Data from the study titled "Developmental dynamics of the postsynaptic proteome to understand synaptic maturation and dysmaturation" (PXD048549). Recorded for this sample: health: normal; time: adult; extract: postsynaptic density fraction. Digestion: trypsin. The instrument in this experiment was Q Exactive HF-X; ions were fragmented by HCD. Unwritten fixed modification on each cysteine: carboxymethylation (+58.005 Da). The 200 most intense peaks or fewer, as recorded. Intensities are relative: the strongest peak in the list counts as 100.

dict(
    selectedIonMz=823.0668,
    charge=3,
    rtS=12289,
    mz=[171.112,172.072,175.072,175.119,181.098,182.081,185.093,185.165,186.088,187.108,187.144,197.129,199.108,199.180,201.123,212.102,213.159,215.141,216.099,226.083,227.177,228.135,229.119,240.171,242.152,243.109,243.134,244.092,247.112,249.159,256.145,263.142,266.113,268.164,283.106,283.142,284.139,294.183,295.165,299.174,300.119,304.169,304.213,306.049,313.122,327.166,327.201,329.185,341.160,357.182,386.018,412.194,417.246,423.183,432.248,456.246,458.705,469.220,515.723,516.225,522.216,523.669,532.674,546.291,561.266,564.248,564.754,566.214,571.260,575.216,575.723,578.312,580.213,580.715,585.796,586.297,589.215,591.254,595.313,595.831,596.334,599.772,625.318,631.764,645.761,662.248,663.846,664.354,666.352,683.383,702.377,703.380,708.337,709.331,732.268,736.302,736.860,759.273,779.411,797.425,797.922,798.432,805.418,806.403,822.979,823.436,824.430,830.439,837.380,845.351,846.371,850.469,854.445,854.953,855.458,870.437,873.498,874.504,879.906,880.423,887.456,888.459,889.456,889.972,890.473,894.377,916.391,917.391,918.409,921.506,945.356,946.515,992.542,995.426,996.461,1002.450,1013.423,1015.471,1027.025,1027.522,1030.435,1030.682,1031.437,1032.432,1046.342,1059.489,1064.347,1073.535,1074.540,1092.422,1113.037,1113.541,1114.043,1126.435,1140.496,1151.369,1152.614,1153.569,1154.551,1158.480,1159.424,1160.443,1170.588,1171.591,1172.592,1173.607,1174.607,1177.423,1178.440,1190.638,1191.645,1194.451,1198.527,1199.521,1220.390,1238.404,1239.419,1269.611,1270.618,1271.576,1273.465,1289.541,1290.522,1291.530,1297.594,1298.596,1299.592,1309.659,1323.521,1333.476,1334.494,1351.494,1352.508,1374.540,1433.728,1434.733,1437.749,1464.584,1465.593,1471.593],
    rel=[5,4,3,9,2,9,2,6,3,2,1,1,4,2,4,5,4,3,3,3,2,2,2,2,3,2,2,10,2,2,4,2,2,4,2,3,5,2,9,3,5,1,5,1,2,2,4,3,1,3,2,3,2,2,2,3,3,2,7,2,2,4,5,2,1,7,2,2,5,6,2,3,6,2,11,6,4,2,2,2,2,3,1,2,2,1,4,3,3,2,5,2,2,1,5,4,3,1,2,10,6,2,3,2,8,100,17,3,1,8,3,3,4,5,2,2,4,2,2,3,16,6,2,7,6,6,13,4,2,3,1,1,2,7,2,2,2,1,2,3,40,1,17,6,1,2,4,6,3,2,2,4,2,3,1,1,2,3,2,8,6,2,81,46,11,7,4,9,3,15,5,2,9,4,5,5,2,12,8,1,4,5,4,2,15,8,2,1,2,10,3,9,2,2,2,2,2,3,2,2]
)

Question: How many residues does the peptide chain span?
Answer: Length: 23 residues.

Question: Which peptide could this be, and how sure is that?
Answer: RGNAGDCLANPAVPWGQGVEIER
Estimated confidence: high
Could also be: n/a

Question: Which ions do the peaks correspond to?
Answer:
| m/z | ion |
|---|---|
| 175.119 | y1 |
| 417.246 | y3 |
| 546.291 | y4 |
| 702.377 | y6 |
| 830.439 | y7 |
| 887.456 | y8 |
| 1073.535 | y9 |
| 1170.588 | y10 |
| 585.796 | y10++ |
| 1437.749 | y13 |
| 571.260 | b6 |
| 732.268 | b7 |
| 845.351 | b8 |
| 423.183 | b8++ |
| 916.391 | b9 |
| 458.705 | b9++ |
| 1030.435 | b10 |
| 515.723 | b10++ |
| 564.248 | b11++ |
| 1198.527 | b12 |
| 599.772 | b12++ |
| 1297.594 | b13 |
| 870.437 | y8-NH3 |
| 1153.569 | y10-NH3 |
| 591.254 | b12-NH3++ |
| 171.112 | int. AV |
| 172.072 | int. GN |
| 186.088 | int. NA |
| 197.129 | int. VP |
| 201.123 | int. VE-CO |
| 212.102 | int. NP |
| 215.141 | int. EI-CO |
| 229.119 | int. VE |
| 243.109 | int. GNA |
| 243.134 | int. EI |
| 244.092 | int. AGD |
| 256.145 | int. PW-CO |
| 268.164 | int. PAV |
| 283.142 | int. ANP |
| 284.139 | int. PW |
| 299.174 | int. LAN |
| 341.160 | int. PWG |
| 469.220 | int. PWGQ |
| 516.225 | b10++ 13C |
| 564.754 | b11++ 13C |
| 586.297 | y10++ 13C |
| 703.380 | y6 13C |
| 888.459 | y8 13C |
| 889.456 | y8 13C2 |
| 917.391 | b9 13C |
| 1031.437 | b10 13C |
| 1032.432 | b10 13C2 |
| 1074.540 | y9 13C |
| 1171.591 | y10 13C |
| 1172.592 | y10 13C2 |
| 1199.521 | b12 13C |
| 1298.596 | b13 13C |
| 1299.592 | b13 13C2 |

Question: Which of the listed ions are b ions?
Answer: b6, b7, b8, b9, b10, b11, b12 and b13.